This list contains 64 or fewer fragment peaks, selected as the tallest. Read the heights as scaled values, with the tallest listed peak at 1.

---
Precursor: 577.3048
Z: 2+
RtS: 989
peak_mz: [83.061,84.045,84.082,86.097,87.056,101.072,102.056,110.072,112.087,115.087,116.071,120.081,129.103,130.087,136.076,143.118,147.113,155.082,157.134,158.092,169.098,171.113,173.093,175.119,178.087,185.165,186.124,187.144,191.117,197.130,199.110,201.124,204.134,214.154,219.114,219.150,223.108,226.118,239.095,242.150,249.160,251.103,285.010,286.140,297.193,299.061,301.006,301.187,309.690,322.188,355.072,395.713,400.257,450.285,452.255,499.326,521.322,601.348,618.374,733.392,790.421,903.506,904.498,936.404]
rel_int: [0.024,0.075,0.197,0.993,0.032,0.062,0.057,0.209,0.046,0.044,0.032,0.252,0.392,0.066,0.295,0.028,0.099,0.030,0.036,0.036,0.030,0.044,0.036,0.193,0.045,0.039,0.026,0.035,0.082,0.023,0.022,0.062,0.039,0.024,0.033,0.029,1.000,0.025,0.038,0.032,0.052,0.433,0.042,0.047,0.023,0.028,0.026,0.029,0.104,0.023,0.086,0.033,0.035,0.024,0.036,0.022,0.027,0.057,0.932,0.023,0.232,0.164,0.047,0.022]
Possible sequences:
* SYIGDPAKFR 0.50
* SYLGDPAKFR 0.50
Mass alone cannot separate the I and L versions.
Peaks accounted for (top candidate):
* 175.12 = y1
* 322.19 = y2
* 450.29 = y3
* 521.32 = y4
* 618.37 = y5
* 309.69 = y5²⁺
* 790.42 = y7
* 395.71 = y7²⁺
* 903.51 = y8
* 452.26 = y8²⁺
* 251.10 = b2
* 158.09 = y1-NH3
* 601.35 = y5-NH3
* 223.11 = a2
* 143.12 = internal IG-CO
* 169.10 = internal PA
* 171.11 = internal IG
* 286.14 = internal IGD
* 297.19 = internal PAK
* 84.08 = K-NH3 immonium
* 86.10 = L/I immonium
* 112.09 = R-NH3 immonium
* 120.08 = F immonium
* 136.08 = Y immonium

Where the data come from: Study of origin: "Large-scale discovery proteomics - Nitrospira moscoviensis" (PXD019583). Sampled organism(s): Nitrospira moscoviensis. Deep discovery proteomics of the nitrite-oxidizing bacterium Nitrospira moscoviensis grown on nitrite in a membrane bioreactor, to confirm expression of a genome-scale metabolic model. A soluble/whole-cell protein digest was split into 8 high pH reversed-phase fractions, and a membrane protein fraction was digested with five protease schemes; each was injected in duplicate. enzyme=trypsin. The instrument in this experiment was Q Exactive.